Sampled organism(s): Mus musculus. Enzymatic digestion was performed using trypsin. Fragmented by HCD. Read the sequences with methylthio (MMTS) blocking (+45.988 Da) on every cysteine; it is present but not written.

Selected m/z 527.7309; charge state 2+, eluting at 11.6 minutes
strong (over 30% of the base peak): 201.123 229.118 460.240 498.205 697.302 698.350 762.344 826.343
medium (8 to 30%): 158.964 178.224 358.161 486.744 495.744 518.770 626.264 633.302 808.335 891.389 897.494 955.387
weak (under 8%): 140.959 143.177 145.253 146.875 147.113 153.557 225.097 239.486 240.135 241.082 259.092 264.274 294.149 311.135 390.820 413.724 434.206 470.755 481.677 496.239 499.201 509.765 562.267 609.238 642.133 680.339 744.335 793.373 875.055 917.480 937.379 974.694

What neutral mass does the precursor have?
Applying (m/z − 1.00728) × 2 yields 1053.447 Da.

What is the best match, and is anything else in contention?
VEEAQGM[Oxidation]M[Oxidation]K (confident)

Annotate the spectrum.
* 229.118 = b2
* 201.123 = a2
* 826.343 = y7
* 762.344 = y7-CH4SO
* 498.205 = y4
* 697.302 = y6
* 955.387 = y8
* 358.161 = b3
* 626.264 = y5
* 633.302 = y6-CH4SO
* 808.335 = y7-H2O
* 891.389 = y8-CH4SO
* 609.238 = y5-NH3
* 562.267 = y5-CH4SO
* 147.113 = y1
* 434.206 = y4-CH4SO
* 937.379 = y8-H2O
* 241.082 = int(EE-H2O)
* 294.149 = y2
* 259.092 = int(EE)

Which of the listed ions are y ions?
y1, y2, y4, y5, y6, y7 and y8.

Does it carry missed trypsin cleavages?
Zero missed sites.

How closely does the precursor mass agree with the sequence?
The error is +0.2 ppm, given a calculated m/z of 527.7308.

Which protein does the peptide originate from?
Luc7-like protein 3 (Luc7l3, Q5SUF2), residues 152 to 160.